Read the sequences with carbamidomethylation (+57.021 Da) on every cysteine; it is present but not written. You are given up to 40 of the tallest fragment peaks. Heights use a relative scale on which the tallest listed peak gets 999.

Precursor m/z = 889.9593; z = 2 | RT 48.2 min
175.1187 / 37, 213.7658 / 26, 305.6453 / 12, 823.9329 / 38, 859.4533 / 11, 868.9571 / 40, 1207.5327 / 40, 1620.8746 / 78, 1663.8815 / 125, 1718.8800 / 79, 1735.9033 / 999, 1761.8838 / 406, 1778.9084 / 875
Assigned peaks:
prec 1778.9084
y14 1663.8815
b11 1207.5327
y14-17^2 823.9329
y1 175.1187
Candidate sequences:
* DANRLNSGSYELK(carb)LR (prob. 0.35)
* something unlisted (prob. 0.65)

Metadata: Sample source (organism): Mus musculus. The study asks how reduced PABPN1 levels cause muscle wasting by comparing proteome and acetylome of mouse muscles expressing shRNA against PABPN1 with control muscles. Acetylated peptides were enriched with anti-acetyl-lysine beads and analysed alongside total proteomes. Sample details: genotype: PABPN1 knockdown (shRNA); extract: acetyl-lysine peptide enrichment. Peptides were generated by digestion with trypsin. The measurements were made on Q Exactive.